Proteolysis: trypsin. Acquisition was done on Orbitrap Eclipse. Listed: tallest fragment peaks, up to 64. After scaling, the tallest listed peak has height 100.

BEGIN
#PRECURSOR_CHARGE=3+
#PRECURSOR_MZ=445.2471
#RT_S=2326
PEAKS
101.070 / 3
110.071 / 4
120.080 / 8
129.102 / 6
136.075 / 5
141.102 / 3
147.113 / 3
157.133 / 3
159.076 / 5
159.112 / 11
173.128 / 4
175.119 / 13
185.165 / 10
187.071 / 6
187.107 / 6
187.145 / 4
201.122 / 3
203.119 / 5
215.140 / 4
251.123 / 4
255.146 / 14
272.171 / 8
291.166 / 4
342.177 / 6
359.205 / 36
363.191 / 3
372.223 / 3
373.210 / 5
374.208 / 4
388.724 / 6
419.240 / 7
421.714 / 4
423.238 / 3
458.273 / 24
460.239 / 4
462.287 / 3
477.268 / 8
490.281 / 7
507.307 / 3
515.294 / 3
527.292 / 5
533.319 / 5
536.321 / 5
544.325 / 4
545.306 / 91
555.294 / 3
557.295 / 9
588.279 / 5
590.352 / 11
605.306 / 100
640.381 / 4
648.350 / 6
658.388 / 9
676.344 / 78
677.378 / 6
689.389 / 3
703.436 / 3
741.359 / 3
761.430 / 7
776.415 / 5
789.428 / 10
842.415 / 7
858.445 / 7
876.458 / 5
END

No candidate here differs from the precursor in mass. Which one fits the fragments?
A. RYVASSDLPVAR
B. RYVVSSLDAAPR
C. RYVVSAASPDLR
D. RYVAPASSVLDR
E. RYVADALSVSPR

Option E: RYVADALSVSPR.

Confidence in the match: confident, 99%
Peak labels:
| m/z | ion |
|---|---|
| 136.08 | immonium Y |
| 159.08 | internal AD-CO |
| 159.11 | internal SV-CO |
| 175.12 | y1 |
| 187.07 | internal AD |
| 187.11 | internal SV |
| 201.12 | b3-H2O^2 |
| 255.15 | y2-NH3 |
| 272.17 | y2 |
| 342.18 | y3-NH3 |
| 359.21 | y3 |
| 419.24 | b3 |
| 458.27 | y4 |
| 462.29 | a4 |
| 490.28 | b4 |
| 527.29 | y5-H2O |
| 545.31 | y5 |
| 588.28 | b5-NH3 |
| 605.31 | b5 |
| 640.38 | y6-H2O |
| 648.35 | a6 |
| 658.39 | y6 |
| 676.34 | b6 |
| 761.43 | a7 |
| 789.43 | b7 |
| 858.45 | b8-H2O |
| 876.46 | b8 |